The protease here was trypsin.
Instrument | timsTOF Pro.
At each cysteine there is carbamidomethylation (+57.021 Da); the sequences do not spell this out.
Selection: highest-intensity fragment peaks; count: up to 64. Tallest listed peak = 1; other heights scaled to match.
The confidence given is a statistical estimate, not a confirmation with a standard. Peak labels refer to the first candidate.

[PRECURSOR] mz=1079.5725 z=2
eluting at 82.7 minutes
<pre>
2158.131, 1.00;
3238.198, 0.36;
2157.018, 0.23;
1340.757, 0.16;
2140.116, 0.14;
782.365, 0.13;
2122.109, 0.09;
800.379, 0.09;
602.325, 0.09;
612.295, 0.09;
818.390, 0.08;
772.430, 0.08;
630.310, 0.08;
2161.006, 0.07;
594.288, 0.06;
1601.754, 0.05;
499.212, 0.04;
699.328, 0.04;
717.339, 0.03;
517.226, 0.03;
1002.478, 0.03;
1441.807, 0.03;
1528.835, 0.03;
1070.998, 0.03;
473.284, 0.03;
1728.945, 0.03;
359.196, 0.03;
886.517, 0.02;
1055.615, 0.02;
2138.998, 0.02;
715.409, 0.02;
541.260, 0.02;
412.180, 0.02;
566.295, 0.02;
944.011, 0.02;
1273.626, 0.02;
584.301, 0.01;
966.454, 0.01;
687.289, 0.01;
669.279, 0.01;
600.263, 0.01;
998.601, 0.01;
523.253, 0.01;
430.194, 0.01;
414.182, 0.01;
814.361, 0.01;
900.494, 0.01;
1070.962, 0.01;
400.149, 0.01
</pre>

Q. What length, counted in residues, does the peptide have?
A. 22 residues in total.

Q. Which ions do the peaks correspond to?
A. internal SASI at 359.20, b5-18 at 412.18, b5 at 430.19, y4 at 473.28, b6-18 at 499.21, b6 at 517.23, y5 at 602.33, b7-18 at 612.30, b7 at 630.31, b8-18 at 699.33, y6 at 715.41, b8 at 717.34, y7 at 772.43, b9-18 at 800.38, b9 at 818.39, y18(2+) at 900.49, y19(2+) at 944.01, y9 at 998.60, b11 at 1002.48, y10 at 1055.62, b14 at 1273.63, y13 at 1340.76, y14 at 1441.81, y15 at 1528.84, y17 at 1728.95, precursor at 2158.13

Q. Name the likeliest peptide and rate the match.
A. DGVSASISTPSTGLLGLELQGR
Probability correct: 99%

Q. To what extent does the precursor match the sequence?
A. The theoretical m/z is 1079.5711, which gives an error of +1.3 ppm.

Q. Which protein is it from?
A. Vitellogenin domain-containing protein (LOC110529382, A0A8C7PBK7, Oncorhynchus mykiss), residues 3428 to 3449; it is shared, with other genes numbering 4.

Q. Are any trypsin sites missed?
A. No missed sites.

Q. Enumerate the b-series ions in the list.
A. b5, b6, b7, b8, b9, b11 and b14.